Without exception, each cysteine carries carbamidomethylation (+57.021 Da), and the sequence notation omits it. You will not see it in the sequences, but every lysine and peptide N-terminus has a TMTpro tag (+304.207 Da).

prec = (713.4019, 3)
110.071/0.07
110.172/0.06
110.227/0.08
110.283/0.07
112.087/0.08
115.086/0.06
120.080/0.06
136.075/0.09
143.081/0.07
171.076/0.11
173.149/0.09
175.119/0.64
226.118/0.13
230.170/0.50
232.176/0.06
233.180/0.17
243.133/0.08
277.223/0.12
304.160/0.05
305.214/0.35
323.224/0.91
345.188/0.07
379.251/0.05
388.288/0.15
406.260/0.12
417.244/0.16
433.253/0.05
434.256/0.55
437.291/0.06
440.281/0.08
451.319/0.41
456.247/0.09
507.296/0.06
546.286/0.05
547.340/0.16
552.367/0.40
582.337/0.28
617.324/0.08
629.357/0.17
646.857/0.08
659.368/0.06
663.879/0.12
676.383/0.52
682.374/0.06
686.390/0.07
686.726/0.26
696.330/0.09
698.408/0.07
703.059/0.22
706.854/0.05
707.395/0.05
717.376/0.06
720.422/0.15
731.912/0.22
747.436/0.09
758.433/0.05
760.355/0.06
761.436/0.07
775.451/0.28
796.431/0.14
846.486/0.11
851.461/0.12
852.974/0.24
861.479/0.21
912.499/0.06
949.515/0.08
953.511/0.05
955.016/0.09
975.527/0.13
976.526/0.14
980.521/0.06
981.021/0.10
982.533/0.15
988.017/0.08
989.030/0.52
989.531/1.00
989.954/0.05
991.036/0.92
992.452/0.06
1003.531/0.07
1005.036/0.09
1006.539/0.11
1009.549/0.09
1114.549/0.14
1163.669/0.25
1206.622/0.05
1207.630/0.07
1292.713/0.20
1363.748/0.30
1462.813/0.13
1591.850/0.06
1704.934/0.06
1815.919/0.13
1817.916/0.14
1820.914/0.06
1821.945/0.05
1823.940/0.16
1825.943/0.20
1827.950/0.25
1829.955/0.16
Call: ELEVAEGGKAELER
Assignment confidence: 99%
Modifications: only the fixed ones
Elemental formula: C80[13C]14H158N20[15N]4O31
Theoretical neutral mass: 2137.1876 Da
Matched intensity: 35%
Bond coverage: 11 of 13
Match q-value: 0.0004
Protein match: Hsp90 co-chaperone Cdc37 (CDC37, Q16543)
Taxon: Homo sapiens
Order taken from the database: G7-K9
Annotation:
* 175.119 = y1
* 304.160 = y2
* 417.244 = y3
* 546.286 = y4
* 617.324 = y5
* 1163.669 = y8
* 582.337 = y8^2
* 1292.713 = y9
* 646.857 = y9^2
* 1363.748 = y10
* 682.374 = y10^2
* 1462.813 = y11
* 731.912 = y11^2
* 1591.850 = y12
* 796.431 = y12^2
* 1704.934 = y13
* 852.974 = y13^2
* 434.256 = b1
* 547.340 = b2
* 676.383 = b3
* 775.451 = b4
* 846.486 = b5
* 975.527 = b6
* 761.436 = b9^2
* 861.479 = b11^2
* 406.260 = a1
* 707.395 = prec-18^3
* 112.087 = imm(R-17)
* 305.214 = cleaved tag
* 976.526 = b6 isotope

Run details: The sample originates from Homo sapiens. Digest: trypsin. How were the spectra acquired? On Orbitrap Exploris 480, using HCD.